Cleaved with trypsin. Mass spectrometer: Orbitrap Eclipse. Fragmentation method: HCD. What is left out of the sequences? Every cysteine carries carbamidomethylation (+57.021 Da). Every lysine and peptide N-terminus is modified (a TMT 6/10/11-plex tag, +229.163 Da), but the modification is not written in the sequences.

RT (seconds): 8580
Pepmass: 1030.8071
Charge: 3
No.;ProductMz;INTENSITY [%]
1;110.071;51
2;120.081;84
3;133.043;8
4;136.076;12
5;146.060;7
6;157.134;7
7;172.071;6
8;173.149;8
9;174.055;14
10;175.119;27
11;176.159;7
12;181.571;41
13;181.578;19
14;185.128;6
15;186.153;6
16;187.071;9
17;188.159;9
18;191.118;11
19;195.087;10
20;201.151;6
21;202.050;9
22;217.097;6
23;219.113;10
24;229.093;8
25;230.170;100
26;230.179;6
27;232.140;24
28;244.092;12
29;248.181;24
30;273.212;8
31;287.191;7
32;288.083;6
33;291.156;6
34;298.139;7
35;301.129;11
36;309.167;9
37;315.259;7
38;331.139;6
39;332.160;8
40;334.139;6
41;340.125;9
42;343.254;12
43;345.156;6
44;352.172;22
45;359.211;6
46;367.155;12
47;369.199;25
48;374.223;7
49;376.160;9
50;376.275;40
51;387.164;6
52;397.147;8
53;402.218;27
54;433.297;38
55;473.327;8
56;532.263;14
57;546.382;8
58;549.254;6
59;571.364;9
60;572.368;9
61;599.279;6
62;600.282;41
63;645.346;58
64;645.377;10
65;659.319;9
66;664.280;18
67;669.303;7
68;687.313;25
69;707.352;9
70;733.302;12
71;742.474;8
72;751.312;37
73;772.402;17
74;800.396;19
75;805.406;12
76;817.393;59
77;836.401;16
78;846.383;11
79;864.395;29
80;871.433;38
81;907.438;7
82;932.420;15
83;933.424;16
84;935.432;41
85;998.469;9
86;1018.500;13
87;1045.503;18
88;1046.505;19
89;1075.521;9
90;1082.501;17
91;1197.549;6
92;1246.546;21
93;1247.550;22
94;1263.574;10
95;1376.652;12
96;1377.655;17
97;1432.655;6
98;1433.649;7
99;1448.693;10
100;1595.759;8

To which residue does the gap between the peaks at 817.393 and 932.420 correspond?
Gap of 115.027 observed, consistent with residue mass 115.027 for aspartate (D).

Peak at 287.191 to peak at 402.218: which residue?
The gap comes to 115.027. The residue that fits is aspartate (D), residue mass 115.027.

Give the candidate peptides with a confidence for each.
GDM(ox)DSLAFGGGGGEFALW(diox)LDGDLYHGR
Reliability: strong, 90%
Alternative assignments: none found

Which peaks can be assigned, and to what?
Imm-H (110.071) | Imm-F (120.081) | Imm-Y (136.076) | internal-LA-CO (157.134) | internal-GGG (172.071) | y1+ (175.119) | internal-LA (185.128) | internal-GE (187.071) | internal-AF-CO (191.118) | internal-HG (195.087) | internal-AF (219.113) | internal-GGGG (229.093) | whole tag (230.170) | y2+ (232.140) | internal-GGE (244.092) | b1+ (287.191) | internal-DGD (288.083) | internal-YH (301.129) | internal-LW(diox) (332.160) | internal-GEF (334.139) | y3-NH3+ (352.172) | y3+ (369.199) | a2+ (374.223) | b2+ (402.218) | y4+ (532.263) | b3+ (549.254) | b4-CH4SO+ (600.282) | y5+ (645.346) | b4+ (664.280) | b5-CH4SO+ (687.313) | b5-H2O+ (733.302) | b5+ (751.312) | b6-CH4SO+ (800.396) | y7+ (817.393) | a6+ (836.401) | b6-H2O+ (846.383) | b6+ (864.395) | b7-CH4SO+ (871.433) | a7+ (907.438) | y8+ (932.420) | y8+ iso1 (933.424) | b7+ (935.432) | b8-CH4SO+ (1018.500) | y9+ (1045.503) | y9+ iso1 (1046.505) | b9-CH4SO+ (1075.521) | b8+ (1082.501) | y10-NH3+ (1246.546) | y10-NH3+ iso1 (1247.550) | y10+ (1263.574) | y11+ (1376.652) | y11+ iso1 (1377.655) | b14-CH4SO+ (1432.655) | b14-CH4SO+ iso1 (1433.649)

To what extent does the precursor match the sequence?
Since the calculated m/z is 1030.8082, the error works out to -1.1 ppm.

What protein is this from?
Oxidation resistance protein 1 (Oxr1, Q4KMM3), residues 811 to 837.

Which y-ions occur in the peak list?
y1, y2, y3, y4, y5, y7, y8, y9, y10 and y11.